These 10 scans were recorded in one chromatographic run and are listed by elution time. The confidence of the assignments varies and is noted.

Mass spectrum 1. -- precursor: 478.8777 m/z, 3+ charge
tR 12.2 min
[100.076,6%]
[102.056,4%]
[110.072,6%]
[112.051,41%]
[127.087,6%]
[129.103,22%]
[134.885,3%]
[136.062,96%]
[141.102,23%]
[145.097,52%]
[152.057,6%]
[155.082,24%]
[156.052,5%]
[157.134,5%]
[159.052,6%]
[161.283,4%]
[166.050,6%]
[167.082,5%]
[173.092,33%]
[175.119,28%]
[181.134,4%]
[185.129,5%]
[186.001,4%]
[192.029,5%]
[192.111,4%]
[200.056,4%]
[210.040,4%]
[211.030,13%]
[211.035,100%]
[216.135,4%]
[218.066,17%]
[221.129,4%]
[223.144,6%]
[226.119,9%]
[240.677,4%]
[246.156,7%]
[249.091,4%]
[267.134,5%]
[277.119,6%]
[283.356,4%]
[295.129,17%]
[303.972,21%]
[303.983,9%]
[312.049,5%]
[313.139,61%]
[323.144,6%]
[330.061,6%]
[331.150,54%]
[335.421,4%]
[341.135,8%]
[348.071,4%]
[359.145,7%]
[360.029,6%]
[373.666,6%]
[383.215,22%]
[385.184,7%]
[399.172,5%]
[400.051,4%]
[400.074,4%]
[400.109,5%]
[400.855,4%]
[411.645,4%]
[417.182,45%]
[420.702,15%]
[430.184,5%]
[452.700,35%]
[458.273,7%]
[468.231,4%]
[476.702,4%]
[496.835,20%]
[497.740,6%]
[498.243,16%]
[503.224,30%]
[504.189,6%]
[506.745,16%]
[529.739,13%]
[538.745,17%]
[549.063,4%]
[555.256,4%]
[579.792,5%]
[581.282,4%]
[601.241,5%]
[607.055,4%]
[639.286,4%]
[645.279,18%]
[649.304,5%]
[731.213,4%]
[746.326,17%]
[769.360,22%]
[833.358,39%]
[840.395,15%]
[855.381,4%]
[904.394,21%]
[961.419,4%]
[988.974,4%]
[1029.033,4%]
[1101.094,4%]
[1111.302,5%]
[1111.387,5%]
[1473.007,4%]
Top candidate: no reliable match

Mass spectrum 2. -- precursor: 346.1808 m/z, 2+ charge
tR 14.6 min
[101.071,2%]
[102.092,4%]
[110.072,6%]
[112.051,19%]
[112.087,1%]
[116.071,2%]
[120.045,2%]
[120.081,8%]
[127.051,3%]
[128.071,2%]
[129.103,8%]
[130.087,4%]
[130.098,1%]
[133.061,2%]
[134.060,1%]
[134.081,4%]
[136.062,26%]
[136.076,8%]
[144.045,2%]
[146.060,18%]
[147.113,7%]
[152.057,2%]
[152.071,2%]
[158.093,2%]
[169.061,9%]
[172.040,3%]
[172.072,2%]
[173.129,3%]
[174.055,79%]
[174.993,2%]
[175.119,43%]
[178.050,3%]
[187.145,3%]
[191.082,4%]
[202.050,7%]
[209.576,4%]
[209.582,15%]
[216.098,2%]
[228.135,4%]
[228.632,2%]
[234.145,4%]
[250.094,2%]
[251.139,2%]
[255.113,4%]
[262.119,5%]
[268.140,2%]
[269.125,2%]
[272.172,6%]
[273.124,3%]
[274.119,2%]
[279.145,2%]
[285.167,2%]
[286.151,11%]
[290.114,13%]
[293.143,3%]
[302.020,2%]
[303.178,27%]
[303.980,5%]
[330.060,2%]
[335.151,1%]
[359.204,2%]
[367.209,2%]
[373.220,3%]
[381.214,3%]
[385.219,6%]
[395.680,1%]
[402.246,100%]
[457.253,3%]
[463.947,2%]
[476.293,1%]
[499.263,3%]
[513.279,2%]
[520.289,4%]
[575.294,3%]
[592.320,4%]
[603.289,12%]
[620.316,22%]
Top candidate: AGSGFPR
Certainty: leaning, 70%
Ion assignments:
* 175.119 = y1
* 272.172 = y2
* 620.316 = y6
* 216.098 = b3
* 158.093 = y1-NH3
* 603.289 = y6-NH3
* 101.071 = a2
* 112.087 = immonium R-NH3
* 120.081 = immonium F

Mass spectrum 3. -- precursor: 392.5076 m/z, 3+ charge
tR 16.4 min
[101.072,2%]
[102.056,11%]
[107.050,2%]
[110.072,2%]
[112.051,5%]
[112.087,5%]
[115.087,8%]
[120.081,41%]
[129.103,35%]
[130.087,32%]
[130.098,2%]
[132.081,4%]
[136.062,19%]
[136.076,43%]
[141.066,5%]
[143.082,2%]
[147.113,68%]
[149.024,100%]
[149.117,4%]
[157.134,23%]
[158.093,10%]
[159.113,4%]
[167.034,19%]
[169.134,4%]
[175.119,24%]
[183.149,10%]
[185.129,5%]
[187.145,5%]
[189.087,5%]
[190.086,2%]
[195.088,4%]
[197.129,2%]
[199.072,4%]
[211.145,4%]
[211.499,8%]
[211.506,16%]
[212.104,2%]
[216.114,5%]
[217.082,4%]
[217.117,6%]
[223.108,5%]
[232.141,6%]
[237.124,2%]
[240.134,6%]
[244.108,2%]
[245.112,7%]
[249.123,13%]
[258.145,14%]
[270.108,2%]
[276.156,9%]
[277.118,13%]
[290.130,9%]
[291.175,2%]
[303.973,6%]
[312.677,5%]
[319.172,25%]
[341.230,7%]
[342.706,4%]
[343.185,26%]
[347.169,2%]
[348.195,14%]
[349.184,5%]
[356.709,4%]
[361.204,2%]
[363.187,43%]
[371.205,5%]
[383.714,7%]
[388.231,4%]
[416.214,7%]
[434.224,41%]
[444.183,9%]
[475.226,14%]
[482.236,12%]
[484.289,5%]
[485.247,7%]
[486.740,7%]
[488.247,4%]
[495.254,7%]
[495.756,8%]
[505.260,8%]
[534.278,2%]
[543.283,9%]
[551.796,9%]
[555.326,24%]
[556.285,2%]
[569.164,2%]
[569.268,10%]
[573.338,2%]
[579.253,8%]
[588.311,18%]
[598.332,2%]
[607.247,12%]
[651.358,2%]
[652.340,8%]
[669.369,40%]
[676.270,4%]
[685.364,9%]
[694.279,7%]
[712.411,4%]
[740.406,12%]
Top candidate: DRDGYSYGSR
Certainty: leaning, 75%
Ion assignments:
* 175.119 = y1
* 319.172 = y3
* 482.236 = y4
* 569.268 = y5
* 444.183 = b4
* 607.247 = b5
* 694.279 = b6
* 158.093 = y1-NH3
* 676.270 = b6-H2O
* 579.253 = a5
* 112.087 = immonium R-NH3
* 136.076 = immonium Y

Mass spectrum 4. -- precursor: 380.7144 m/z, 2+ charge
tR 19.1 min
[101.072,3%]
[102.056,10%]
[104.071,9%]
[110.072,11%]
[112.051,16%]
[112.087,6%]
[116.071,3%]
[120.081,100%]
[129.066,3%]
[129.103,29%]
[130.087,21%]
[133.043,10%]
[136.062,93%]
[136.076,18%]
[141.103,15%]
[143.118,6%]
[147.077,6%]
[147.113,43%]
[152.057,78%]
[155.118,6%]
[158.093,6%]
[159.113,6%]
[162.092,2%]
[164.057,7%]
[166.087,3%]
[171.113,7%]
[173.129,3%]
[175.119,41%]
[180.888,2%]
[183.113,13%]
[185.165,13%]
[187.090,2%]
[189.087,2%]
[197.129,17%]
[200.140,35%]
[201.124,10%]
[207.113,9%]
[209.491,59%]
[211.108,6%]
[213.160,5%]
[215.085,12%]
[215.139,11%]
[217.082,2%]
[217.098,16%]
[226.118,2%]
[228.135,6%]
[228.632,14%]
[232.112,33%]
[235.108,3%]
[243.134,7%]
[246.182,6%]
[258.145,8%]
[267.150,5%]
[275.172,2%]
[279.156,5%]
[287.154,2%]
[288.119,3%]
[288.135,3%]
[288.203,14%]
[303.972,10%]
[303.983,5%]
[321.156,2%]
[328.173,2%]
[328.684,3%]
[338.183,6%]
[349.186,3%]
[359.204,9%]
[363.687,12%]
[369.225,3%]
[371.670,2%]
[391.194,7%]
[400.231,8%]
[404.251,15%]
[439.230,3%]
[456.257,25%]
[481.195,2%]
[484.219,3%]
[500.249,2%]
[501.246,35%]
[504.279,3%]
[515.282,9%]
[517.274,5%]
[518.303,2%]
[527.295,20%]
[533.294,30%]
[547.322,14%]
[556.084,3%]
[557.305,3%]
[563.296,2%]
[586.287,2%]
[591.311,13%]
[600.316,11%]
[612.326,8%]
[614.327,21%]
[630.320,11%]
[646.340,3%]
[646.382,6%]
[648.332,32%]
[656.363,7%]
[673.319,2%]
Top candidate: NLESAVK
Certainty: leaning, 70%
Ion assignments:
* 147.113 = y1
* 246.182 = y2
* 404.251 = y4
* 533.294 = y5
* 267.150 = y5++
* 646.382 = y6
* 228.135 = b2
* 129.103 = y1-H2O
* 130.087 = y1-NH3
* 515.282 = y5-H2O
* 258.145 = y5-H2O++
* 211.108 = b2-NH3
* 200.140 = a2
* 102.056 = immonium E

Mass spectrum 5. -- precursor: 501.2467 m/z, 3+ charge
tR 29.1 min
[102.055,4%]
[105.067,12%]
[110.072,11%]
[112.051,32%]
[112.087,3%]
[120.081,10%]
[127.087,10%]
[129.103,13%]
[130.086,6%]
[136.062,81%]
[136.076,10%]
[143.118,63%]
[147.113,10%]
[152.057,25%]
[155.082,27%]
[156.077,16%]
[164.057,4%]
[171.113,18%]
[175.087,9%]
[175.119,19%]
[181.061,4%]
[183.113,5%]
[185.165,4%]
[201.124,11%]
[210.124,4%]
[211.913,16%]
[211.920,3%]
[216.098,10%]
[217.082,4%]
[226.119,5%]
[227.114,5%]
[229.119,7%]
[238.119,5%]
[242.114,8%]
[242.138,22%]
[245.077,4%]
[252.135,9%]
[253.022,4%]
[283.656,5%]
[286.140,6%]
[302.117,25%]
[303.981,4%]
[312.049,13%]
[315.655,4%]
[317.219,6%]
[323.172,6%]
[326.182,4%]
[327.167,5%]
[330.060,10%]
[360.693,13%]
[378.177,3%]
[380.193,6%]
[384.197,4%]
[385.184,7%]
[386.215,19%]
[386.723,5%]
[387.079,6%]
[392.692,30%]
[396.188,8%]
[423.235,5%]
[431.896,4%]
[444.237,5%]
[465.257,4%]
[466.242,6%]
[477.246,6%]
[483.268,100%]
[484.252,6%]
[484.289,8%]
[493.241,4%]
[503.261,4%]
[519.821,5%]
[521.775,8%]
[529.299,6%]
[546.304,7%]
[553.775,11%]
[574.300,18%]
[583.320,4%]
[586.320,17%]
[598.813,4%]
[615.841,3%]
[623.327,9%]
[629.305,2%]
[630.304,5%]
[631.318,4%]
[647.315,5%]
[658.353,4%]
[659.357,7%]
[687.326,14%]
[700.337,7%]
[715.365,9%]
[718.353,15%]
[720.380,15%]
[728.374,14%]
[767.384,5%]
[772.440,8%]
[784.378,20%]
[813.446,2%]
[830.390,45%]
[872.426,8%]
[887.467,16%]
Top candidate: SGPPGPPGAPGM[Oxidation]PPGGR
Certainty: confident, 99%
Calculated mass: 1500.7143 Da
From protein: Far upstream element-binding protein 2 (Khsrp, Q3U0V1)
Position in protein: 396-412
Order taken from the database: S1-P3, P4-G5, P7-G8, P14-G16
Ion assignments:
* 175.119 = y1
* 386.215 = y4
* 483.268 = y5
* 242.138 = y5++
* 630.304 = y6
* 315.655 = y6++
* 687.326 = y7
* 784.378 = y8
* 392.692 = y8++
* 553.775 = y12++
* 242.114 = b3
* 396.188 = b5
* 493.241 = b6
* 647.315 = b8
* 718.353 = b9
* 872.426 = b11
* 466.242 = y5-NH3
* 283.656 = y6-CH4SO++
* 623.327 = y7-CH4SO
* 720.380 = y8-CH4SO
* 360.693 = y8-CH4SO++
* 521.775 = y12-CH4SO++
* 378.177 = b5-H2O
* 629.305 = b8-H2O
* 700.337 = b9-H2O
* 226.119 = internal PGA
* 252.135 = internal GPP
* 302.117 = internal PGM[Oxidation]
* 323.172 = internal PPGA
* 380.193 = internal PGAPG
* 477.246 = internal PGPPGA
* 503.261 = internal PPGPPG
* 112.087 = immonium R-NH3

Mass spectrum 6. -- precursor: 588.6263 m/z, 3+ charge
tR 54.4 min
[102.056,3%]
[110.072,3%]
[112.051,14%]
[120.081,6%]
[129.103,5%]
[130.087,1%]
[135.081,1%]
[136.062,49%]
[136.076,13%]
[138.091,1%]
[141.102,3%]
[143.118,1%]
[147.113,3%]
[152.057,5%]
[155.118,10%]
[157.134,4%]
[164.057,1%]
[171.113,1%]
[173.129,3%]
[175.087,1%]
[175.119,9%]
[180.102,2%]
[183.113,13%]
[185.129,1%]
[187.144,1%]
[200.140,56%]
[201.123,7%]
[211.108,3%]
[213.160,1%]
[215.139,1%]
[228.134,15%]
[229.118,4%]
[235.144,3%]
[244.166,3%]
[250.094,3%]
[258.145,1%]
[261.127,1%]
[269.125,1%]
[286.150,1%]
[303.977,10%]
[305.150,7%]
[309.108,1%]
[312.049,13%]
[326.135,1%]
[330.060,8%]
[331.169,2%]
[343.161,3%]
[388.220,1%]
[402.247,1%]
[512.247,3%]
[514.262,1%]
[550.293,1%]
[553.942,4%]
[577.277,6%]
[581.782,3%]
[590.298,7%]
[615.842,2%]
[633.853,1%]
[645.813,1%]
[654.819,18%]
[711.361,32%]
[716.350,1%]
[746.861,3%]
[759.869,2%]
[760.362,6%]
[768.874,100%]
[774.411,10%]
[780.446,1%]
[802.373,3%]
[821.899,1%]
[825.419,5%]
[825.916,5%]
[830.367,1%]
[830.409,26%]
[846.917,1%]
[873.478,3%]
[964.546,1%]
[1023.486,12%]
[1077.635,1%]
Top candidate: no reliable match

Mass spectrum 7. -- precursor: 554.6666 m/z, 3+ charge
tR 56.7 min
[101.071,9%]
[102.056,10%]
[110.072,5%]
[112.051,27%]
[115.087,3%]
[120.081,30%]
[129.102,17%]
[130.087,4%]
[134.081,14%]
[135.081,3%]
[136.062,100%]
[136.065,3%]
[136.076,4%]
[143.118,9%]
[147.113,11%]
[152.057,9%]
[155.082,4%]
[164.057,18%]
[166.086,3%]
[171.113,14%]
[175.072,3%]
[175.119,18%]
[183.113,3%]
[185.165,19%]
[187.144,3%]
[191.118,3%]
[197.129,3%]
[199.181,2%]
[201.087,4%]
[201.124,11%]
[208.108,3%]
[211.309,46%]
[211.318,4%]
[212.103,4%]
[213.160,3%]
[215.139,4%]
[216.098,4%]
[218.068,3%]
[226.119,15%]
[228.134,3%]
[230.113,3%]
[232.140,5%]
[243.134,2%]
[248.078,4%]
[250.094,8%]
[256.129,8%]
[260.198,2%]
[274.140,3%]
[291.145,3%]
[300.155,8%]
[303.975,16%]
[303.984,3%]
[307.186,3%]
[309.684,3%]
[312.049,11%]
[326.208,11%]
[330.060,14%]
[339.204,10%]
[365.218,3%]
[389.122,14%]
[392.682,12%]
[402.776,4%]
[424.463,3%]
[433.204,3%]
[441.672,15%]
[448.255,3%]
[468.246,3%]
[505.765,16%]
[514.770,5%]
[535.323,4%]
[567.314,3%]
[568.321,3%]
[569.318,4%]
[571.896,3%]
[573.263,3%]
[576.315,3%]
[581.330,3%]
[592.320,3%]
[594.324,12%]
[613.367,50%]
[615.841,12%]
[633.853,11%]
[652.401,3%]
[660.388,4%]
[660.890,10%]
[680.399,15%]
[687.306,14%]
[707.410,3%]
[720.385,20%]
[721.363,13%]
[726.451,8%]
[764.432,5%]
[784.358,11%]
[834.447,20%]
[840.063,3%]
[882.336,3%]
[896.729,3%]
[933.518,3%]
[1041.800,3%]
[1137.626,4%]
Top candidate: unknown

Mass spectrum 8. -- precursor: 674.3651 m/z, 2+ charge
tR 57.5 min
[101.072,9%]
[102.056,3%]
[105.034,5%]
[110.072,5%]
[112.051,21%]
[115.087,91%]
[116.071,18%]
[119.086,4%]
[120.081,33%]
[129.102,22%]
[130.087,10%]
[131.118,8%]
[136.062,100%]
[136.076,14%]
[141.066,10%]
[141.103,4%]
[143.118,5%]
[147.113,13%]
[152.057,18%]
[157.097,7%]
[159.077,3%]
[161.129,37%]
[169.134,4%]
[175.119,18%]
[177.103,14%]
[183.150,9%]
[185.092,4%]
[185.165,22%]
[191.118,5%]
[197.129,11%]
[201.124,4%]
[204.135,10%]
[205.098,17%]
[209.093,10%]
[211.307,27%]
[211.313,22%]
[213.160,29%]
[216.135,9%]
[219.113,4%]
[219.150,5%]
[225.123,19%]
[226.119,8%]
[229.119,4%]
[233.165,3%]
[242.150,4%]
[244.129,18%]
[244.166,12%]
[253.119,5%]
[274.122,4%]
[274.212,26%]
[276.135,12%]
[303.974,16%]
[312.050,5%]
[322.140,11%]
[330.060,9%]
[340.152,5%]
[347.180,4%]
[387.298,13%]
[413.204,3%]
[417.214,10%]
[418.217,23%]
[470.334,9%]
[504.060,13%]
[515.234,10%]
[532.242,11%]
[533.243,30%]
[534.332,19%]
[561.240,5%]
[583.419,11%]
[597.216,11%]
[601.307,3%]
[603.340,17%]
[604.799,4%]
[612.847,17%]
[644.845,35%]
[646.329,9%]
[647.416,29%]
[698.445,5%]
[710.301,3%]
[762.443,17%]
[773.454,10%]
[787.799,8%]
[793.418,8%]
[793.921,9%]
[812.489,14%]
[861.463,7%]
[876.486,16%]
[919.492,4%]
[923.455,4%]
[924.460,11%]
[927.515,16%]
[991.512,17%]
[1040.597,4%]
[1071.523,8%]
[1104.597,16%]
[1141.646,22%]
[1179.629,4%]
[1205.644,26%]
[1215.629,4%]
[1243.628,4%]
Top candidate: not identified

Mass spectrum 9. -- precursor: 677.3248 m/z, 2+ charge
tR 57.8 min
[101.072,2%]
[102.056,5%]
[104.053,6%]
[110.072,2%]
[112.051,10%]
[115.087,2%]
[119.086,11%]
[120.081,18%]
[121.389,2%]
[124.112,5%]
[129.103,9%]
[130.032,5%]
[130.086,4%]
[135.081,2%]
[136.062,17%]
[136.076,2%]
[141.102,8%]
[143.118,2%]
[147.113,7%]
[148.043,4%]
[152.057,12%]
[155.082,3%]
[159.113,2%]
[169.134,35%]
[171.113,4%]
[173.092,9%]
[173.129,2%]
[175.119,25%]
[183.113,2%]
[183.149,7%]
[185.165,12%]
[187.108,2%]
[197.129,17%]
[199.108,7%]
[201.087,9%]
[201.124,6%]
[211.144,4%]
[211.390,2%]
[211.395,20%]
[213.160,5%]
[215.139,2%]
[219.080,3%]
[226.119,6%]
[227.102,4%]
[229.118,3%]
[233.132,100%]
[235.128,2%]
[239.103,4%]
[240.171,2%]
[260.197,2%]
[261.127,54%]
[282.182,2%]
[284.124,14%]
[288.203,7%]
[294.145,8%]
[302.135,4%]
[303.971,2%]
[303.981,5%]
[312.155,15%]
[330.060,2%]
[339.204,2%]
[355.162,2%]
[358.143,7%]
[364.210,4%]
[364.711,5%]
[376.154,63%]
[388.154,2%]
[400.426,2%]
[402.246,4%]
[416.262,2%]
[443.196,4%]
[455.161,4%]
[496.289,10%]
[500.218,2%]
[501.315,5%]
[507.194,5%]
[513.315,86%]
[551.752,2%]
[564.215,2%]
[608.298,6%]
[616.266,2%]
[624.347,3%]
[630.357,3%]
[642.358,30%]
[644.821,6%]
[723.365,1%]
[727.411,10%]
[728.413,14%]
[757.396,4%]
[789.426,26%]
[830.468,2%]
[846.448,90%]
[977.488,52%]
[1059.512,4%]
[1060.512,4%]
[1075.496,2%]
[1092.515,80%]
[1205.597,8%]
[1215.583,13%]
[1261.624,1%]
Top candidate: none found

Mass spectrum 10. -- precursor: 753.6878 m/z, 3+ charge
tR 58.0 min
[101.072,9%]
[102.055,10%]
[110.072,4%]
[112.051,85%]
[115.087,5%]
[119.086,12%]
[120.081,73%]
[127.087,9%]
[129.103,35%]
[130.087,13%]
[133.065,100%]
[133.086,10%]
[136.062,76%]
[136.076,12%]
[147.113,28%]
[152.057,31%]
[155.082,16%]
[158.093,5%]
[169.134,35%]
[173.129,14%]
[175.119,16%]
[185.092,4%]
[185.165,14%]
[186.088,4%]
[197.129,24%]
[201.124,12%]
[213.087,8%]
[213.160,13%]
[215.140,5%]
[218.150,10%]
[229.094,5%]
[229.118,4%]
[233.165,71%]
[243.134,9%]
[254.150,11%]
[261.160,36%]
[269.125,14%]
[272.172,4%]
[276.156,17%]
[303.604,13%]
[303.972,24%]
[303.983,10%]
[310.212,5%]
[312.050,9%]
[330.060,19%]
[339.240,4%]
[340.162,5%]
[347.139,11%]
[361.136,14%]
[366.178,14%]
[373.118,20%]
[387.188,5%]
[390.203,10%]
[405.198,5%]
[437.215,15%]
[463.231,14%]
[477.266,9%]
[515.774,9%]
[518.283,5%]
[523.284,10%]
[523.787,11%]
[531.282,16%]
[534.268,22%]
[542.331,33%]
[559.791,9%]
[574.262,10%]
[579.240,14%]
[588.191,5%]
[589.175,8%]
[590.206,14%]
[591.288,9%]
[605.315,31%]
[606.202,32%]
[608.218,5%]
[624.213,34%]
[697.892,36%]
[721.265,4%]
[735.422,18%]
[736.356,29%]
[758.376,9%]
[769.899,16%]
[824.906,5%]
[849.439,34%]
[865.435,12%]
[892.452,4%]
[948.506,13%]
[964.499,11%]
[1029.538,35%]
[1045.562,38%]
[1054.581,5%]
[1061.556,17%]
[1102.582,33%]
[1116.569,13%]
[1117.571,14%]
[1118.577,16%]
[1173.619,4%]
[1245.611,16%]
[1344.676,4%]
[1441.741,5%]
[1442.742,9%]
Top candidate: QM[Oxidation]NM[Oxidation]SPPPGNAGPVIMSLEEK
Certainty: confident, 99%
Calculated mass: 2258.0381 Da
Order taken from the database: Q1-S5, G9-N10
Ion assignments:
* 147.113 = y1
* 276.156 = y2
* 405.198 = y3
* 518.283 = y4
* 605.315 = y5
* 736.356 = y6
* 849.439 = y7
* 948.506 = y8
* 1045.562 = y9
* 523.284 = y9++
* 1102.582 = y10
* 1173.619 = y11
* 1344.676 = y13
* 1441.741 = y14
* 769.899 = y15++
* 624.213 = b5
* 721.265 = b6
* 129.103 = y1-H2O
* 130.087 = y1-NH3
* 387.188 = y3-H2O
* 373.118 = b3-NH3
* 606.202 = b5-H2O
* 101.072 = a1
* 254.150 = internal GPV
* 269.125 = internal PGN
* 310.212 = internal PVI
* 340.162 = internal PGNA
* 366.178 = internal PPGN
* 437.215 = internal PPGNA
* 463.231 = internal PPPGN
* 534.268 = internal PPPGNA
* 102.055 = immonium E
* 523.787 = y9++ iso1
Further peaks fit a co-eluting peptide: FLESPDFQPNIAK, 2+, precursor 753.39. Ions: y2 218.150, b2 261.160, b3 390.203, y5 542.331, y9 1029.538, y10 1116.569, y11 1245.611

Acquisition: Sample source (organism): Mus musculus. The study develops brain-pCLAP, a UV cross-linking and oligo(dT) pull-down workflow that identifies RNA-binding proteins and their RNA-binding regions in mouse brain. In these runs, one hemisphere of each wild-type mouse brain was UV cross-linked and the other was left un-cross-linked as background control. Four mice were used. The sample: material: brain hemisphere dissociated cells; genotype: wild type (R6/2 littermate); treatment: UV cross-linked (254 nm); extract: oligo(dT) pull-down of RNA-bound peptides; method: Q Exactive HF, C18 nanoLC, DDA. The proteins were cleaved with trypsin. Fragmentation type: HCD.